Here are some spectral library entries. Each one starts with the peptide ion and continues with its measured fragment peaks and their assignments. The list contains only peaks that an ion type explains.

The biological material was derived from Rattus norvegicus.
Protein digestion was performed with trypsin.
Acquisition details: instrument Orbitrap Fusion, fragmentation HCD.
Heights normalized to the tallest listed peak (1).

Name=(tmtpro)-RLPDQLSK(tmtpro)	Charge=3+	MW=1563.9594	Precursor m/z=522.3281
m/z (Th)     height       ion
======================================
231.162      0.12         b1(2+)
305.215      0.23         tag ion
341.146      0.12         int. PDQ
393.744      1.00         b4(2+)
451.320      0.30         y1
457.774      0.12         b5(2+)
461.316      0.12         b1
538.352      0.60         y2
557.374      0.65         b2-NH3
651.437      0.15         y3
762.469      0.15         y4-NH3
769.453      0.20         b4-NH3
779.496      0.21         y4
786.480      0.42         b4
Assignment confidence: 99%

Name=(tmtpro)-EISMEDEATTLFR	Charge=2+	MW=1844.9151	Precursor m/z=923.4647
m/z (Th)     height       ion
======================================
120.081      0.12         F immonium
158.092      0.11         y1-NH3
175.119      0.42         y1
245.077      0.14         int. ED
305.161      0.14         y2-NH3
305.214      0.16         tag ion
322.187      0.09         y2
406.262      0.28         a1
418.245      0.06         y3-NH3
434.257      0.75         b1
435.272      0.07         y3
519.347      0.13         a2
536.319      0.08         y4
547.341      0.30         b2
616.362      0.08         b3-H2O
634.373      0.28         b3
708.404      0.44         y6
765.413      0.14         b4
819.437      0.10         y7-H2O
837.447      1.00         y7
894.456      0.14         b5
952.472      0.22         y8
1009.484     0.28         b6
1138.527     0.12         b7
1209.560     0.07         b8
1212.554     0.08         y10
1299.587     0.18         y11
1412.671     0.22         y12
Assignment confidence: 99%

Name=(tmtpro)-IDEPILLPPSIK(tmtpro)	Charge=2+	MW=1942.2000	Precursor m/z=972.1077
m/z (Th)     height       ion
======================================
305.215      0.45         tag ion
390.304      0.34         a1
418.299      0.36         b1
451.320      0.80         y1
533.326      0.82         b2
564.405      0.25         y2
634.372      0.18         a3
651.437      0.29         y3
662.368      0.85         b3
748.491      0.41         y4
759.421      0.20         b4
844.509      0.24         a5
845.543      1.00         y5
872.507      0.47         b5
985.588      0.41         b6
Assignment confidence: 99%

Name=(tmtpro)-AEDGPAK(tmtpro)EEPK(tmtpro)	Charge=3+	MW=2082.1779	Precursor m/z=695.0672
m/z (Th)     height       ion
======================================
305.214      0.31         tag ion
348.256      0.10         a1
376.252      0.26         b1
451.320      0.21         y1
505.294      0.14         b2
548.373      1.00         y2
620.322      0.77         b3
658.421      0.06         int. GPAK(tmtpro)
659.404      0.13         y3-H2O
677.344      0.13         b4
677.415      0.09         y3
703.893      0.08         b8(2+)
732.440      0.20         y8(2+)
768.414      0.09         b9(2+)
806.458      0.12         y4
845.433      0.09         b6
Assignment confidence: 99%